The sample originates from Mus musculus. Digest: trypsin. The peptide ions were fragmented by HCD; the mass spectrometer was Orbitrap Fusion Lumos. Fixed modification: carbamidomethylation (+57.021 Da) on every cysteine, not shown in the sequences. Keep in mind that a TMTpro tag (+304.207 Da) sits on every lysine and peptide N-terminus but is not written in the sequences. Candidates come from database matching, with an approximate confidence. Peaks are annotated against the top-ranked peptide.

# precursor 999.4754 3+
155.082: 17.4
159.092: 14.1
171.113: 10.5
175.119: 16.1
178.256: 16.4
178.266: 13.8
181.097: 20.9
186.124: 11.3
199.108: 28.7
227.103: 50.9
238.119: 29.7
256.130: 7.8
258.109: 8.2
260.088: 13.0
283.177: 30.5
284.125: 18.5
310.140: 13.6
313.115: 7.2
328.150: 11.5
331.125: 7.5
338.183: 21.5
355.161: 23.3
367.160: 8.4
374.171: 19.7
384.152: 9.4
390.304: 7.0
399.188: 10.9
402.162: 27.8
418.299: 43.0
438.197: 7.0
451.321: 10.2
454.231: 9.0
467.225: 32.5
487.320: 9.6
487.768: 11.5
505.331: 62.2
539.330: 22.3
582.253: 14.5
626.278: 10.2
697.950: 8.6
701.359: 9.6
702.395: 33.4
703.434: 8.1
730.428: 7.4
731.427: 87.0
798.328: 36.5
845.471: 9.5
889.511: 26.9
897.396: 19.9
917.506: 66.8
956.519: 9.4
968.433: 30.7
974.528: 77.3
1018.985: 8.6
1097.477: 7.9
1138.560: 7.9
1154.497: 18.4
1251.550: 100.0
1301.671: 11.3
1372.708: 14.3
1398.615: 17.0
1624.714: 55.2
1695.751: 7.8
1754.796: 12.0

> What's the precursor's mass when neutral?
The neutral mass is 2995.404 Da, from (m/z − 1.00728) × 3.

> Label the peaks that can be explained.
175.119 y1 +R, 338.183 y2 +Y, 467.225 y3 +E, 582.253 y4 +D, 798.328 y6 +SE, 897.396 y7 +V, 968.433 y8 +A, 1097.477 y9 +E, 1154.497 y10 +G, 1251.550 y11 +P, 626.278 y11²⁺, 1398.615 y12 +F, 1624.714 y14 +PE, 1695.751 y15 +A, 418.299 b1 +L, 505.331 b2 +S, 731.427 b4 +PE, 917.506 b5 +W, 974.528 b6 +G, 1301.671 b9 +PTE, 1372.708 b10 +A, 487.320 b2-H2O, 956.519 b6-H2O, 390.304 a1, 703.434 a4, 889.511 a5, 155.082 internal-GP, 171.113 internal-AV, 181.097 internal-PT-H2O, 199.108 internal-PT, 227.103 internal-PE, 238.119 internal-GPT-H2O, 256.130 internal-GPT, 258.109 internal-GEA, 284.125 internal-PGE, 310.140 internal-PTE-H2O, 328.150 internal-PTE, 355.161 internal-PGEA, 374.171 internal-PEF, 399.188 internal-PTEA, 454.231 internal-PGEAV, 159.092 imm W

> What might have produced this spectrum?
LSPEWGPTEAPEFPGEAVSEDEYR
Certainty: 0.99

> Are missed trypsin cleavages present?
No, none.